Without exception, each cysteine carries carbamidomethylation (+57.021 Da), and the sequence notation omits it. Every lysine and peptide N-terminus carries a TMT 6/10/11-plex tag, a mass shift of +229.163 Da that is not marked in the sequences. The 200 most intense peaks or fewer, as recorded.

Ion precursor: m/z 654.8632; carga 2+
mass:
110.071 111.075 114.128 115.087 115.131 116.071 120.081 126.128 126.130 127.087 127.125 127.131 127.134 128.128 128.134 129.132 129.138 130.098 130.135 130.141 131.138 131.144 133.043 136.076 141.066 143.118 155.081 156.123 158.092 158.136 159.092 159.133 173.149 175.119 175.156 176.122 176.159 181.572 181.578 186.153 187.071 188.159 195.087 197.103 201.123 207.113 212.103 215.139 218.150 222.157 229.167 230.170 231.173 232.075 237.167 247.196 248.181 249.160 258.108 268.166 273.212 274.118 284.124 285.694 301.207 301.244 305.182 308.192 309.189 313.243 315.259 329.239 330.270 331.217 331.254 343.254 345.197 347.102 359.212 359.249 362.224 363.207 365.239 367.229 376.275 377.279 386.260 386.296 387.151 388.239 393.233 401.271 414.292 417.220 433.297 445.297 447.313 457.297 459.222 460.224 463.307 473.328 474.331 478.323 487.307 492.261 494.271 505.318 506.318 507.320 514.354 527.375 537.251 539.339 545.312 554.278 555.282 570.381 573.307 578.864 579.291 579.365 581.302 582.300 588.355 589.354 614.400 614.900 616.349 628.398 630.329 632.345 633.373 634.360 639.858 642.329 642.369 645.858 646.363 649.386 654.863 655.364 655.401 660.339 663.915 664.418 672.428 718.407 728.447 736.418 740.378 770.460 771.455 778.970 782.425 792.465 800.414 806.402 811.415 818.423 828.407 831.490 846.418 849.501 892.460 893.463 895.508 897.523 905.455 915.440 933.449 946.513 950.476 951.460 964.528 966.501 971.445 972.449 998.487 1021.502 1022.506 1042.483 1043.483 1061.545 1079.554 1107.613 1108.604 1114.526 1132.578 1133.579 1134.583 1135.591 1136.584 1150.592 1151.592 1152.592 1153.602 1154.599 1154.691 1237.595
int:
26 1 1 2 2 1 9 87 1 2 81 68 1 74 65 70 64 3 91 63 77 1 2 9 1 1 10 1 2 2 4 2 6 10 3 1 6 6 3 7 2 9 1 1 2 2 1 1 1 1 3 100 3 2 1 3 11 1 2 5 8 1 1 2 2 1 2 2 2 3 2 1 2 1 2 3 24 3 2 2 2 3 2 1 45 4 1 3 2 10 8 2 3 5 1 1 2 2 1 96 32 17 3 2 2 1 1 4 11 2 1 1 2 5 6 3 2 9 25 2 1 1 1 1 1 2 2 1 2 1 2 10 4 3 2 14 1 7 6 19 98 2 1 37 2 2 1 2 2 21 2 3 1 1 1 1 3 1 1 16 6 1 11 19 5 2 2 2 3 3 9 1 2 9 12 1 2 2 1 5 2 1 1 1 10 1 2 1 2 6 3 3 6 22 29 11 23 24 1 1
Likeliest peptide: DDLSWSK, 99%
PTMs: only the fixed ones
Cleavages seen: 6 of 6
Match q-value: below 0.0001
From protein: Gamma-aminobutyric acid type B receptor subunit 1 (Gabbr1, Q9WV18)
Protein positions: 557-563
Protein's organism: Mus musculus
Precursor neutral mass: 1307.712 Da
Order not fixed by the main ion series: none
Ion assignments: 376.275 is y1, 463.307 is y2, 649.386 is y3, 736.418 is y4, 849.501 is y5, 964.528 is y6, 345.197 is b1, 460.224 is b2, 573.307 is b3, 660.339 is b4, 846.418 is b5, 933.449 is b6, 359.249 is y1-NH3, 445.297 is y2-H2O, 718.407 is y4-H2O, 831.490 is y5-H2O, 946.513 is y6-H2O, 642.329 is b4-H2O, 828.407 is b5-H2O, 915.440 is b6-H2O, 545.312 is a3, 632.345 is a4, 818.423 is a5, 905.455 is a6, 645.858 is precursor-H2O^2, 654.863 is precursor^2, 201.123 is internal LS, 274.118 is internal SW, 159.092 is imm(W), 230.170 is whole tag, 126.128 is tag reporter, 126.130 is tag reporter, 127.125 is tag reporter, 127.131 is tag reporter, 127.134 is tag reporter, 128.128 is tag reporter, 128.134 is tag reporter, 129.132 is tag reporter, 129.138 is tag reporter, 130.135 is tag reporter, 130.141 is tag reporter, 131.138 is tag reporter, 131.144 is tag reporter, 231.173 is whole tag M+1, 377.279 is y1 M+1, 646.363 is precursor-H2O^2 M+1, 655.364 is precursor^2 M+1

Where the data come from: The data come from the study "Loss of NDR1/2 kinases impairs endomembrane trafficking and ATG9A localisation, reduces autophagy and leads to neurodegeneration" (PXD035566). Sample source (organism): Mus musculus. Experimental condition: strain: C57BL/6J background; material: hippocampus; time: postnatal day 20; extract: total proteome (phospho-enrichment flow-through), high-pH reversed-phase fraction; tmt mix: 5 control and 5 Ndr1/2 double knockout hippocampi; fraction: high-pH fraction 4. Protein digestion was performed with trypsin. The spectra come from Orbitrap Eclipse, and fragmentation was by HCD.